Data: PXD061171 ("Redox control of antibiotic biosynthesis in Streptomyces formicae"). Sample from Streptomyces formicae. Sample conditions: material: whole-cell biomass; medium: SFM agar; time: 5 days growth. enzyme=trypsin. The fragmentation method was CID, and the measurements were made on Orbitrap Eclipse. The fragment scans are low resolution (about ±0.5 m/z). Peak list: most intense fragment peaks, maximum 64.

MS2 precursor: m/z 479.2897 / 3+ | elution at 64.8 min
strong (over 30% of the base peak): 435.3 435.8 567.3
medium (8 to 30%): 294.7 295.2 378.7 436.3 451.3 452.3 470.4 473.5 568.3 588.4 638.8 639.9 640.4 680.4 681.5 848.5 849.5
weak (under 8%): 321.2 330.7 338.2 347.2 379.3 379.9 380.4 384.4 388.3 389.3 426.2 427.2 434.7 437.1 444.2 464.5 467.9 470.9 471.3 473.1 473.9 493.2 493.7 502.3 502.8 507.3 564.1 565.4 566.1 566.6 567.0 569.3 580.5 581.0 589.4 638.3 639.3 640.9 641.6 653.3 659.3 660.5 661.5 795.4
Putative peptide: (tmtpro)-FDLPAHK(tmtpro)
Chance of being right: 99%
Mods: a TMTpro tag on the N-terminus and a TMTpro tag on K7
Explained intensity: 52%
Bond coverage: 4 of 6
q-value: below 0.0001
Observed mass: 1434.847 Da
Residues the ladder does not order: F1-D2, P4-A5
Fragment annotation: y1 +K(tmtpro) = 451.3, y2 +H = 588.4, y2^2 = 294.7, y4^2 +PA = 378.7, y5^2 +L = 435.3, b2 +(tmtpro)-FD = 567.3, b3 +L = 680.4, b5 +PA = 848.5, precursor-H2O^3 = 473.5, b2 M+1 = 568.3, y2 M+1 = 589.4, b3 M+1 = 681.5